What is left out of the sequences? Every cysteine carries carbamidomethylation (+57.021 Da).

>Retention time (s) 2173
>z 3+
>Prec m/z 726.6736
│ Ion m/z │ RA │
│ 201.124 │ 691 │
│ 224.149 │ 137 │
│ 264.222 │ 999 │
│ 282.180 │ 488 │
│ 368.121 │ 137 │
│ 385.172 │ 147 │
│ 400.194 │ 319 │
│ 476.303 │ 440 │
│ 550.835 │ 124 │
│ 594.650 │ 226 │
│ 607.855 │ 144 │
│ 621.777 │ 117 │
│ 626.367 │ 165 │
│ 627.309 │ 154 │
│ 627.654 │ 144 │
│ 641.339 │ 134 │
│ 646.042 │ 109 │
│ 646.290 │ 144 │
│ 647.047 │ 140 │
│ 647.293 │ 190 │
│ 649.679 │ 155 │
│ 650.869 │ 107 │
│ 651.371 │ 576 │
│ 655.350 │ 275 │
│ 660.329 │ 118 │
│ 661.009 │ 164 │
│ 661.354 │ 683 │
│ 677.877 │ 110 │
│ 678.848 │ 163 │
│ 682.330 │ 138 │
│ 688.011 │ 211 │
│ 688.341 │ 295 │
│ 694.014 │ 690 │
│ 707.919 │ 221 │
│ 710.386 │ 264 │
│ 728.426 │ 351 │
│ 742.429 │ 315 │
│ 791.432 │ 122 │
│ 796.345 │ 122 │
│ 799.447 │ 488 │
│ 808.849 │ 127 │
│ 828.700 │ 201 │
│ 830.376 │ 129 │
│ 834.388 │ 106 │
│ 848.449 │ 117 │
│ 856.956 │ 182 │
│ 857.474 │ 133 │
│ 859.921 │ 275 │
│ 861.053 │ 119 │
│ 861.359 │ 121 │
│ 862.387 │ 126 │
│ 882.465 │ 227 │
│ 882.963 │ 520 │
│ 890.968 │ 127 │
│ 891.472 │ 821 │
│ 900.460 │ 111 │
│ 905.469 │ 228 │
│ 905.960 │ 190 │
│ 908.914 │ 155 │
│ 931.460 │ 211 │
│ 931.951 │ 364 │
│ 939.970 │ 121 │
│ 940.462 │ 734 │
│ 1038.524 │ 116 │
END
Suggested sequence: TVS(ph)DNS(ph)LSNSR(+6)GEGK(+4)PDLK(+4)
Estimated probability: 0.98
Modifications: phosphorylation on S3, phosphorylation on S6, a heavy SILAC label on R11, a SILAC label on K15 and a SILAC label on K19 | Explained intensity: 38% | Bonds covered: 8 of 18 | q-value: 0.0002 | From protein: Formin-binding protein 1 (FNBP1, Q96RU3) | Neutral mass: 2176.999 Da
Fragment assignments:
201.124 b2
264.222 y2
368.121 b3
385.172 b4-H3PO4
476.303 y4
550.835 y10^2+
607.855 y11^2+
651.371 y12^2+
694.014 precursor-H3PO4^3+
707.919 y13^2+
742.429 y14-H3PO4^2+
799.447 y15-H3PO4^2+
856.956 y16-H3PO4^2+
905.960 y16^2+
908.914 b17-H3PO4^2+
940.462 y17-H3PO4^2+

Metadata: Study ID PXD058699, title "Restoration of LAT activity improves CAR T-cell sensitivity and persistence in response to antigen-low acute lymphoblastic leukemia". Derived from Homo sapiens. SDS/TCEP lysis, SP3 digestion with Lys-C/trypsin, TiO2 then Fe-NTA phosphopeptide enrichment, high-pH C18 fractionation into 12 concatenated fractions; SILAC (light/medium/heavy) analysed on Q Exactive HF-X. Sample details: strain: Jurkat (CD22BBz CAR clone) co-incubated with NALM6; material: cells; time: 15 min co-incubation; extract: phosphopeptides (TiO2 and Fe-NTA enrichment); fraction: high pH fraction 6. Protease for the digest: trypsin. Data were collected with HCD fragmentation on Q Exactive HF-X.